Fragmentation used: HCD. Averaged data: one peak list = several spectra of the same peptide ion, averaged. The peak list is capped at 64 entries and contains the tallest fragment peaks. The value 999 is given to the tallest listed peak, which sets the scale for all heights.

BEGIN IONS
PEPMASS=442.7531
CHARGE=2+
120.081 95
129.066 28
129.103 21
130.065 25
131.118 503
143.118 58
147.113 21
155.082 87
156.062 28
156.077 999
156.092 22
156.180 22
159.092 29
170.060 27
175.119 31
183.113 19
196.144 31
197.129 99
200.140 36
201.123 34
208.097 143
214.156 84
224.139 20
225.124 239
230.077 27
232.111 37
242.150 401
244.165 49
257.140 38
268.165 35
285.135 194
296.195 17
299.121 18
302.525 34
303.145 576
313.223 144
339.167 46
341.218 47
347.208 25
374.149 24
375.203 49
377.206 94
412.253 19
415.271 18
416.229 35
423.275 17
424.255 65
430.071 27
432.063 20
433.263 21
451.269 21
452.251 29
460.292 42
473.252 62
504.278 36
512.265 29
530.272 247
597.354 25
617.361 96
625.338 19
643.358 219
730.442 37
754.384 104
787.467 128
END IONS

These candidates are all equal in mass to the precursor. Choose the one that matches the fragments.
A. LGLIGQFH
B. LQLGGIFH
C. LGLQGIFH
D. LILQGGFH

B

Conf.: 0.99
Peak assignments:
- y1, 156.077
- y2, 303.145
- b2, 242.150
- y5, 530.272
- b2-17, 225.124
- y6, 643.358
- y2-18, 285.135
- y7-17, 754.384
- immonium F, 120.081
- a2, 214.156
- y4, 473.252
- GGIF internal, 375.203
- LGGI internal, 341.218
- y3, 416.229
- b5-17, 452.251
- b5-18, 451.269
- b2-18, 224.139
- b4, 412.253